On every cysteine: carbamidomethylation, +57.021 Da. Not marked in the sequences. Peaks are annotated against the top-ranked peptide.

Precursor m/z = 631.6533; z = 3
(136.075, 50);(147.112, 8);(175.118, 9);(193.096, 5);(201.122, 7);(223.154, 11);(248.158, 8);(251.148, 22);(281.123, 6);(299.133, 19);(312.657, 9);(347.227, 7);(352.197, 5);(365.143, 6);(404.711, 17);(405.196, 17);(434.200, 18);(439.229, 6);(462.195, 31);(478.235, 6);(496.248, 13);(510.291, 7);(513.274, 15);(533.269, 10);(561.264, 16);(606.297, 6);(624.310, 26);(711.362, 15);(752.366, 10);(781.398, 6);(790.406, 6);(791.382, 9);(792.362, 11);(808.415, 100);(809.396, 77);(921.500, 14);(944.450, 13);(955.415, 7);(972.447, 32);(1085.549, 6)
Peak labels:
136.075 imm(Y)
147.112 y1
201.122 internal VT
223.154 a2
248.158 y2
251.148 b2
281.123 internal PSN-H2O
299.133 internal PSN
312.657 b6 2+
347.227 y3
352.197 b3
365.143 internal SNY
404.711 y7 2+
405.196 b8 2+
439.229 b4
462.195 internal PSNY
478.235 b5-H2O
496.248 b5
510.291 y4
561.264 internal PSNYV
606.297 b6-H2O
624.310 b6
711.362 y6
752.366 b7
790.406 y7-H2O
791.382 b8-H2O
792.362 b8-NH3
808.415 y7
921.500 y8
944.450 a9
955.415 b9-NH3
972.447 b9
Rank 1: HLTSGQQGYIPSNYVTK, 0.99
PTMs: none | Calculated mass: 1891.9428 Da | Precursor error: -2.5 ppm | Share of listed intensity explained: 78% | Backbone bonds with an ion: 14 of 16 | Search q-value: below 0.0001 | Protein: Tyrosine-protein kinase (MEDL_53516, A0A8S3U615) | Position in protein: 97-113 | Taxon: Mytilus edulis | Residues the ladder does not order: H1-L2, S12-N13

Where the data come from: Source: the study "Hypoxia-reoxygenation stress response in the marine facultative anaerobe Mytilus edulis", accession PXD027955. The sample was taken from Mytilus edulis. The study tests how isolated mitochondria of the blue mussel respond to acute hypoxia-reoxygenation stress (10 min anoxia then 15 min reoxygenation) compared with normoxic controls. Enriched mitochondrial phosphoproteins were analysed by label-free LC-MS/MS in five biological replicates per condition. The sample: material: digestive gland mitochondria; extract: phosphoprotein enrichment; treatment: normoxic control. Proteolytic enzyme: trypsin. Source instrument: Q Exactive.